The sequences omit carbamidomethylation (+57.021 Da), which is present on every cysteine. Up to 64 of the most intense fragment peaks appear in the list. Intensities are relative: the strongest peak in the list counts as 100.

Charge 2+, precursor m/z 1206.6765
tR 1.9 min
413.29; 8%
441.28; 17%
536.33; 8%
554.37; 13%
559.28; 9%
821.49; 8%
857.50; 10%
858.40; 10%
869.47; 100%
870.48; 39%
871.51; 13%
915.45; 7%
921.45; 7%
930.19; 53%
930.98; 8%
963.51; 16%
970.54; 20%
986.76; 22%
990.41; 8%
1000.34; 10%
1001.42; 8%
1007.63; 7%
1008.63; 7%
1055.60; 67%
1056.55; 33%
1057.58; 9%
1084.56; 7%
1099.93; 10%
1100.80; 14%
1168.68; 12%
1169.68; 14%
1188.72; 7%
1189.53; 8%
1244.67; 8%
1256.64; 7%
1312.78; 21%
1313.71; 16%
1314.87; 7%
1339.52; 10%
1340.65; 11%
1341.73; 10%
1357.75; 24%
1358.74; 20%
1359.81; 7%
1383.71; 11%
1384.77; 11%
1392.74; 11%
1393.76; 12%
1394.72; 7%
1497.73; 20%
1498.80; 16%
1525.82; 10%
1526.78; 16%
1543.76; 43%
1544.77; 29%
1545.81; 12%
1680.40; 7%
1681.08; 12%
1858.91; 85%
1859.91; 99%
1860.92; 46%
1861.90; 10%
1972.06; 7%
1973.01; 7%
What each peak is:
- 869.47: y8
- 1859.91: y17 iso1
- 1858.91: y17
- 1055.60: y9
- 930.19: y17(2+)
- 1543.76: b14
- 870.48: y8 iso1
- 1056.55: y9 iso1
- 1544.77: b14 iso1
- 1357.75: b13
- 986.76: y18(2+)
- 1312.78: y12
- 1358.74: b13 iso1
- 1497.73: y14
- 441.28: b4
- 1526.78: b14-NH3
- 1313.71: y12 iso1
- 1498.80: y14 iso1
- 1100.80: b10
- 554.37: b5
- 1168.68: y10
- 1340.65: b13-NH3
- 1384.77: y13 iso1
- 1383.71: y13
- 1525.82: b14-H2O
- 1341.73: b13-NH3 iso1
- 1099.93: y20(2+)
- 559.28: y5
- 536.33: b5-H2O
- 413.29: a4
- 1244.67: b12
- 915.45: b8
- 1972.06: y18
- 1973.01: y18 iso1
Best match: ITLIIPTYNAGSLWPNVLDAIK
Posterior probability: 60%
Runners-up: ITLIIPTYNAGSIWPNVLDAIK (30%)
I/L variants: identical fragment masses.
Neutral mass: 2411.338 Da

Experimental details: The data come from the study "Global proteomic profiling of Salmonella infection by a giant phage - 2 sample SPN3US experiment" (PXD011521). Cells pelleted and boiled in SDS buffer; SDS-PAGE with six gel slices per lane; TCEP reduction, iodoacetamide alkylation, trypsin digestion; label-free HPLC-ESI-MS/MS on an LTQ Orbitrap Velos Pro. The proteins were cleaved with trypsin. Run on LTQ Orbitrap Velos. Fragments were measured at unit resolution, so match them within 0.5 m/z.